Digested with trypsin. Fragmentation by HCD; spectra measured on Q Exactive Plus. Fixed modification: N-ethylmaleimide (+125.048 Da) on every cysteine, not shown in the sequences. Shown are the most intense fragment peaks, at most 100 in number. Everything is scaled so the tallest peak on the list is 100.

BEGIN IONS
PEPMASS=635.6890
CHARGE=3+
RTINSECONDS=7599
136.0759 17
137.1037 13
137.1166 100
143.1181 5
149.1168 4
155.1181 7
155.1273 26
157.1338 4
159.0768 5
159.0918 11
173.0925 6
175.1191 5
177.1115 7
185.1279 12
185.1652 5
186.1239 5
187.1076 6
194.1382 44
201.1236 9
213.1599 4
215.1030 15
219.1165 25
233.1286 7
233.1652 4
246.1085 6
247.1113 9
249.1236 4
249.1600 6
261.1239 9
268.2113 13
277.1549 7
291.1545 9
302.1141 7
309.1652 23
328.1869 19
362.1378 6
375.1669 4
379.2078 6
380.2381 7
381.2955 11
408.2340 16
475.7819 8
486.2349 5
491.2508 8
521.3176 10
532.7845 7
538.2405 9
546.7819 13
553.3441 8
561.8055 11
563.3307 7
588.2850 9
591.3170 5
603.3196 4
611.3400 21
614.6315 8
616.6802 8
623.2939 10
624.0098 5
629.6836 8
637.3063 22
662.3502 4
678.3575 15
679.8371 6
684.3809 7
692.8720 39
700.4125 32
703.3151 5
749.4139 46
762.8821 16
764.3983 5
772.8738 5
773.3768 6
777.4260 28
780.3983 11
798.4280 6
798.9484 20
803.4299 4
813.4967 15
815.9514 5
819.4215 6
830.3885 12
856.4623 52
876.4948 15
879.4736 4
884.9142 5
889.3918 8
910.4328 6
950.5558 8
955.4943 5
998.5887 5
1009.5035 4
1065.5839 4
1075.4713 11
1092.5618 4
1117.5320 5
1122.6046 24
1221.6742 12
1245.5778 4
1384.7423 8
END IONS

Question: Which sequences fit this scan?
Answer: GK(+8)DVLYVGDHIFGDILK(+8)
Assignment confidence: very strong
Alternatives: none

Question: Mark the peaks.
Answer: 137.1166 is y1-H2O+, 856.4623 is y15++, 749.4139 is y13++, 194.1382 is b2+, 692.8720 is y12++, 700.4125 is y6+, 155.1273 is y1+, 1122.6046 is y10+, 309.1652 is b3+, 611.3400 is y11++, 798.9484 is y14++, 328.1869 is int. DVL, 136.0759 is imm Y, 408.2340 is b4+, 762.8821 is b14++, 215.1030 is int. DV, 813.4967 is y7+, 546.7819 is b10++, 268.2113 is y2+, 1221.6742 is y11+, 381.2955 is y3+, 561.8055 is y10++, 521.3176 is b5+, 291.1545 is b3-H2O+, 491.2508 is int. DVLY, 475.7819 is y8++, 950.5558 is y8+, 629.6836 is p-H2O+++, 553.3441 is y5+, 616.6802 is y16+++, 1384.7423 is y12+, 684.3809 is b6+, 177.1115 is b2-NH3+, 277.1549 is int. LY, 380.2381 is a4+, 819.4215 is b15++, 187.1076 is int. DV-CO, 249.1600 is int. LY-CO, 185.1652 is int. VL-CO, 955.4943 is b9+, 1065.5839 is y9+, 603.3196 is b11++, 1092.5618 is b10+, 213.1599 is int. VL